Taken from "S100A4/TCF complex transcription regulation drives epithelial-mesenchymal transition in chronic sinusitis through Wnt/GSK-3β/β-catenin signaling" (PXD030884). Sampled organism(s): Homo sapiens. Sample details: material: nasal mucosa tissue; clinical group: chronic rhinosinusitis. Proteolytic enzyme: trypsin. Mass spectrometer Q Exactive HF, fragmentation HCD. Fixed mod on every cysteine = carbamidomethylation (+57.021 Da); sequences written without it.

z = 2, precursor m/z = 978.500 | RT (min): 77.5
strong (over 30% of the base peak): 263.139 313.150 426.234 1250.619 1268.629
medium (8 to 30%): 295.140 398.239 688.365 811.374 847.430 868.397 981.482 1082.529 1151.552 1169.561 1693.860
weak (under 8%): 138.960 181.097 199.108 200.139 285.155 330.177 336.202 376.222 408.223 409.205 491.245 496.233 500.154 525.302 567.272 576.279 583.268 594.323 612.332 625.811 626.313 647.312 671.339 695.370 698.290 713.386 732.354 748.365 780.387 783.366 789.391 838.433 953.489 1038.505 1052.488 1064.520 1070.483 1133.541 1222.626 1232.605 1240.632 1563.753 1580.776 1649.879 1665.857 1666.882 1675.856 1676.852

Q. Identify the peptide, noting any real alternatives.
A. VVHCSDLGLTSVPTNIPF - secure, 99%

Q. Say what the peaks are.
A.
* 263.139 = y2
* 1250.619 = b12-H2O
* 426.234 = internal PTNI
* 1268.629 = b12
* 313.150 = internal PTN
* 1693.860 = b16
* 981.482 = b9
* 688.365 = y6
* 811.374 = b7
* 1151.552 = b11-H2O
* 295.140 = internal PTN-H2O
* 1082.529 = b10
* 868.397 = b8
* 847.430 = b16^2
* 1169.561 = b11
* 698.290 = b6
* 1580.776 = b15
* 1064.520 = b10-H2O
* 336.202 = b3
* 376.222 = y3
* 1240.632 = a12
* 953.489 = a9
* 496.233 = b4
* 181.097 = internal PT-H2O
* 576.279 = b11-H2O^2
* 626.313 = b12-H2O^2+i
* 1665.857 = a16
* 199.108 = internal PT
* 625.811 = b12-H2O^2
* 1676.852 = b16-H2O+i
* 583.268 = b5
* 838.433 = b16-H2O^2
* 671.339 = y6-NH3
* 491.245 = b9^2
* 1563.753 = b15-NH3
* 1675.856 = b16-H2O
* 500.154 = internal HCSD

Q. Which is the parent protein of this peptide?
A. Asporin (ASPN, Q9BXN1), residues 85 to 102.

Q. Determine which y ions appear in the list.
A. y2, y3 and y6.